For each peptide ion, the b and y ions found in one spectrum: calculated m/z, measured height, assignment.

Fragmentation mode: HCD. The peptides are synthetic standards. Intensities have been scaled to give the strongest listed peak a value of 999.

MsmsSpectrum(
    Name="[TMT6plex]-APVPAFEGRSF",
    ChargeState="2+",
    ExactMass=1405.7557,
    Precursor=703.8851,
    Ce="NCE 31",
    mz_array=[166.086, 253.118, 301.207, 398.260, 455.725, 466.241, 497.328, 577.830, 595.283, 621.346, 665.418, 742.352, 812.487, 813.389, 910.442, 941.529, 998.551, 1009.510, 1106.563],
    intensity_array=[10, 50, 639, 50, 50, 230, 310, 200, 20, 70, 140, 40, 90, 20, 380, 180, 30, 30, 999],
    ann=["y1", "y2", "b1", "b2", "y8^2", "y4", "b3", "b9^2", "y5", "b10^2", "b5", "y6", "b6", "y7", "y8", "b7", "b8", "y9", "y10"]
)

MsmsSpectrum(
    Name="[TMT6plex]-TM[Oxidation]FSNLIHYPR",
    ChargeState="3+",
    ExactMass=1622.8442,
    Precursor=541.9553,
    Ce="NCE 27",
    mz_array=[175.119, 272.172, 286.651, 343.193, 399.735, 435.235, 478.253, 572.294, 595.315, 625.322, 685.378, 826.397, 939.481, 1052.565],
    intensity_array=[118, 118, 470, 176, 59, 294, 118, 999, 176, 118, 294, 353, 235, 118],
    ann=["y1", "y2", "y4^2", "y5^2", "y6^2", "y3", "b2", "y4", "b8^2", "b3", "y5", "b5", "b6", "b7"]
)

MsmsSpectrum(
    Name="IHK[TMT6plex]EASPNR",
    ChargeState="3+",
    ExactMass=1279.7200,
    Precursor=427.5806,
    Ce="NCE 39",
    mz_array=[175.119, 251.150, 304.708, 369.229, 386.215, 473.247, 515.796, 544.284, 584.325, 673.326],
    intensity_array=[190, 330, 130, 30, 130, 220, 999, 250, 90, 340],
    ann=["y1", "b2", "b3^2", "b4^2", "y3", "y4", "y7^2", "y5", "y8^2", "y6"]
)